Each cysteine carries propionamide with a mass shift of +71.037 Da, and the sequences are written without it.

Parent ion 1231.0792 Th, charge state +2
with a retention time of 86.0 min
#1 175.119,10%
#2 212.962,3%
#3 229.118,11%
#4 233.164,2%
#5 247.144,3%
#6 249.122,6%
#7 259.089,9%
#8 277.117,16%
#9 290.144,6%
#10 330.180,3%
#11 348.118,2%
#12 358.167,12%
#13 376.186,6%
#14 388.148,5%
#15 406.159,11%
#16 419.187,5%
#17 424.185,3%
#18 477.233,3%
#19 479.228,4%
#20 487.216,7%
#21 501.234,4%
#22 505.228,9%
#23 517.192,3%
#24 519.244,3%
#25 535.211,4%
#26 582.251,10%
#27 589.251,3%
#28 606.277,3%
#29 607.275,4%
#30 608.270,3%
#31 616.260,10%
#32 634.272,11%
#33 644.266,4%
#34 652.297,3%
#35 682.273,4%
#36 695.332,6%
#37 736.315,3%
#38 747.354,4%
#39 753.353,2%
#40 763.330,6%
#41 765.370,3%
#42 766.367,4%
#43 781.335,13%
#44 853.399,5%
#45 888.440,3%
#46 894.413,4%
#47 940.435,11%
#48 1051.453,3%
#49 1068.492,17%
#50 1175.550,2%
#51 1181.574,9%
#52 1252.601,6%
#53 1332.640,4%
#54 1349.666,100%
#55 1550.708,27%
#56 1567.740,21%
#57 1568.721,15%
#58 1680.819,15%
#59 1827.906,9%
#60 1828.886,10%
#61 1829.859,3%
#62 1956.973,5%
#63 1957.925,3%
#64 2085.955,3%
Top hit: EFVEEFIW(+31.99)PAIQSSALYEDR
Posterior probability: 0.90
Modified residues: dioxidation on W8
Error: -1.9 ppm
Explained intensity: 78%
Backbone bonds with an ion: 18 of 19
Order not shown by the fragments: E1-F2
Interpreted peaks: 175.119 is y1; 290.144 is y2; 419.187 is y3; 582.251 is y4; 695.332 is y5; 766.367 is y6; 853.399 is y7; 940.435 is y8; 1068.492 is y9; 1181.574 is y10; 1252.601 is y11; 1349.666 is y12; 1567.740 is y13; 1680.819 is y14; 1827.906 is y15; 2085.955 is y17; 277.117 is b2; 376.186 is b3; 505.228 is b4; 634.272 is b5; 781.335 is b6; 894.413 is b7; 1051.453 is y9-NH3; 1332.640 is y12-NH3; 1550.708 is y13-NH3; 487.216 is b4-H2O; 616.260 is b5-H2O; 763.330 is b6-H2O; 249.122 is a2; 477.233 is a4; 606.277 is a5; 229.118 is int(VE); 247.144 is int(FV); 388.148 is int(EEF-H2O); 406.159 is int(EEF); 479.228 is int(FIW(+31.99)); 519.244 is int(EEFI); 608.270 is int(EFIW(+31.99))

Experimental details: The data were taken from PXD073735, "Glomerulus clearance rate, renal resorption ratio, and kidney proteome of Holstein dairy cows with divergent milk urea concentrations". The sample originates from Bos taurus. Sample conditions: strain: German Holstein; material: kidney cortex and medulla; medium: total mixed ration, 15% crude protein. The proteins underwent trypsin digestion. MS used: Q Exactive HF.